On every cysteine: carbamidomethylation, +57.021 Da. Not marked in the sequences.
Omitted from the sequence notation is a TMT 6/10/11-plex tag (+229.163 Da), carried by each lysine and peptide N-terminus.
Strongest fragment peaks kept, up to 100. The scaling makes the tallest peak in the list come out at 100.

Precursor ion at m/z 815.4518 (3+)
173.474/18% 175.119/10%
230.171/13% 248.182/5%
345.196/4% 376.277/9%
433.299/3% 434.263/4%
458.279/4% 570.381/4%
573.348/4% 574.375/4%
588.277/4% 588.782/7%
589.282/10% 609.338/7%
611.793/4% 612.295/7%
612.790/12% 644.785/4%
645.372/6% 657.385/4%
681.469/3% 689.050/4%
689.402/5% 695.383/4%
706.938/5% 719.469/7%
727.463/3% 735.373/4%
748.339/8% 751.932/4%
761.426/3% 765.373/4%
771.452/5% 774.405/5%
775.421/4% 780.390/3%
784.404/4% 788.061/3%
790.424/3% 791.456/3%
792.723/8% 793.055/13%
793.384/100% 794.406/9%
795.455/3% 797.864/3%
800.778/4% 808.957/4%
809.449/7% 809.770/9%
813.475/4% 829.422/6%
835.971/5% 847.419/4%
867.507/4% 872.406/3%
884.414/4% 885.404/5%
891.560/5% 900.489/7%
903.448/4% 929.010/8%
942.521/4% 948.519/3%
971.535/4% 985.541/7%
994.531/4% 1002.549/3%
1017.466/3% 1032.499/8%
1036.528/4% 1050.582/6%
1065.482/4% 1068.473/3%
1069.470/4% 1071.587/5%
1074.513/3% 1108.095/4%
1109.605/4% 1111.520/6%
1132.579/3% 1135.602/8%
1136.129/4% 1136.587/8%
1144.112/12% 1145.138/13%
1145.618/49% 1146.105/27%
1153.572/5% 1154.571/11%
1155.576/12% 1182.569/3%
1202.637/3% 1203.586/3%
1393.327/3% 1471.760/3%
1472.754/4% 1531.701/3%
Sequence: DLNQELLKEEEGLTAQR
ID confidence: 0.99
Explained intensity: 20%
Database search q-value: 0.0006
From protein: Meckelin (CHLRE_13g584901v5, A0A2K3D0R2)
Taxon: Chlamydomonas reinhardtii
Identified fragments: 230.171 cleaved tag; 175.119 y1; 809.770 precursor-17(3+); 929.010 b12(2+); 1135.602 b16(2+); 1032.499 y9; 900.489 b11(2+); 809.449 precursor-18(3+); 985.541 b13(2+); 645.372 y6; 1050.582 y16(2+); 829.422 b5; 835.971 b10(2+); 771.452 b9(2+); 774.405 y7; 1071.587 b15(2+); 706.938 b8(2+); 695.383 y10(2+); 458.279 b2; 751.932 y11(2+); 942.521 b6; 903.448 y8; 345.196 b1

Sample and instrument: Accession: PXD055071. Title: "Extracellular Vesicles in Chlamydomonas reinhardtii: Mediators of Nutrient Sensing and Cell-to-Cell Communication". Sample: Chlamydomonas reinhardtii. Conditions of this sample: material: extracellular vesicles from culture medium. Digestion: trypsin. Data were collected with HCD fragmentation on Orbitrap Fusion.